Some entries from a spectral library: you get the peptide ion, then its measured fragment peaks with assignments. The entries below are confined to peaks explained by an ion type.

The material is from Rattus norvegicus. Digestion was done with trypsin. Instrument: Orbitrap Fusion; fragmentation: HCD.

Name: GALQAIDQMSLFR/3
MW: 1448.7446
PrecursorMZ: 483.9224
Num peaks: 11
120.0806 999 imm(F)
129.0658 151 b2+
175.1187 272 y1+
242.1507 211 b3+
322.1878 190 y2+
435.2716 251 y3+
522.2988 793 y4+
653.3475 247 y5+
781.3943 138 y6+
879.4190 149 y7-NH3+
896.4210 162 y7+
Confidence in the match: 0.99